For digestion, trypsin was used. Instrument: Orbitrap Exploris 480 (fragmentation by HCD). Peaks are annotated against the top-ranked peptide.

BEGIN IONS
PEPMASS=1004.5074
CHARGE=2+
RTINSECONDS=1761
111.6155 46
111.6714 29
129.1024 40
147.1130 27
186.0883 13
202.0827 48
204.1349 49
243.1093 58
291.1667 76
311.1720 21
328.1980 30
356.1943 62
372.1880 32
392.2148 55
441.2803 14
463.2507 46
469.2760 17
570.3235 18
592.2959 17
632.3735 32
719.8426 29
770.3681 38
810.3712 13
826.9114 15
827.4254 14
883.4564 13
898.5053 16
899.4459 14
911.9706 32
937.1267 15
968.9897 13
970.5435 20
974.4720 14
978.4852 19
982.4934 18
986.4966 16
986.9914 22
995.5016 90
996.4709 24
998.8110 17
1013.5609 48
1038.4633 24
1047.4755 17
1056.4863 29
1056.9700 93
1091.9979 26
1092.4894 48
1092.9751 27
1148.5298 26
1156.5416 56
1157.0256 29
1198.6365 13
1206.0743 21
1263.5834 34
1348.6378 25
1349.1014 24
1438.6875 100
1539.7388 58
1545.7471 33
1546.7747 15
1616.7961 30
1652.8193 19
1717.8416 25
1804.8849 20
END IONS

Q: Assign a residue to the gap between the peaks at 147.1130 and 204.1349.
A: The interval measures 57.0219 and matches glycine (G), residue mass 57.0215.

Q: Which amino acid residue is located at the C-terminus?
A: K, lysine.

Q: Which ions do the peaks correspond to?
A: 147.1130 = y1; 204.1349 = y2; 291.1667 = y3; 392.2148 = y4; 463.2507 = y5; 592.2959 = y6; 810.3712 = y8; 1038.4633 = y10; 1438.6875 = y13; 719.8426 = y13^2; 1539.7388 = y14; 770.3681 = y14^2; 1652.8193 = y15; 826.9114 = y15^2; 883.4564 = y16^2; 911.9706 = y17^2; 968.9897 = y18^2; 186.0883 = b2; 243.1093 = b3; 356.1943 = b4; 469.2760 = b5; 570.3235 = b6; 970.5435 = b9; 1198.6365 = b11; 1545.7471 = b14; 1616.7961 = b15; 1717.8416 = b16; 1804.8849 = b17; 129.1024 = y1-H2O; 328.1980 = a4; 441.2803 = a5; 995.5016 = parent-H2O^2

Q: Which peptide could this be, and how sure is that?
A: ANGLITPFRPMSMEATSGK, probability 0.99